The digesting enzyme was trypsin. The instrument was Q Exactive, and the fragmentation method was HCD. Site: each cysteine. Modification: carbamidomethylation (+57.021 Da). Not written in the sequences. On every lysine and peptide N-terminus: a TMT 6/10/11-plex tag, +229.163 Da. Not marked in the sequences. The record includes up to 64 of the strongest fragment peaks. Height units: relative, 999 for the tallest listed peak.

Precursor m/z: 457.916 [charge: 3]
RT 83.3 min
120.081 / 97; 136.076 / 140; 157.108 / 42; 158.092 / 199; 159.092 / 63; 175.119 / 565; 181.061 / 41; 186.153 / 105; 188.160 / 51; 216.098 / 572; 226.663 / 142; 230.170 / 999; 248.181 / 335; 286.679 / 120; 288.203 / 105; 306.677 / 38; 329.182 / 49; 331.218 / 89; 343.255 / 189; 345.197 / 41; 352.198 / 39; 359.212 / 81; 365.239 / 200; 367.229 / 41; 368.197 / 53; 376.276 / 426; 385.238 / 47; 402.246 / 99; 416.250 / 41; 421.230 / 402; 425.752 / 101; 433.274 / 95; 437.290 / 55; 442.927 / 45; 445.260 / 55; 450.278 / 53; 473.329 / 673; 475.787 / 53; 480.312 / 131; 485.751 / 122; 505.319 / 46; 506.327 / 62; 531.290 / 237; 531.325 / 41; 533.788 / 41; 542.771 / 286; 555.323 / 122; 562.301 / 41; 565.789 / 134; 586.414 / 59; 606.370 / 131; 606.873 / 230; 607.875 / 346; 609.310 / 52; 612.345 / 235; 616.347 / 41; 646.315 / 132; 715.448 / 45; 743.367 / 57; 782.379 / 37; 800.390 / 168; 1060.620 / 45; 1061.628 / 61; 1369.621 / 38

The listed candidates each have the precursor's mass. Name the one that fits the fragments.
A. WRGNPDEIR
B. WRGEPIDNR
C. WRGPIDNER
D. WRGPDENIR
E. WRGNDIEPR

Candidate D: WRGPDENIR. Matched b and y ion counts: 7 for A, 5 for B, 6 for C, 12 for D and 5 for E.

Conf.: 0.99
What each peak is:
157.108: y1-H2O
158.092: y1-NH3
159.092: immonium W
175.119: y1
230.170: intact tag
286.679: b2++
288.203: y2
306.677: b3-NH3++
402.246: y3
416.250: b1
421.230: b5++
485.751: b6++
531.290: y4
542.771: b7++
555.323: b2-NH3
612.345: b3-NH3
646.315: y5
743.367: y6
782.379: y7-H2O
800.390: y7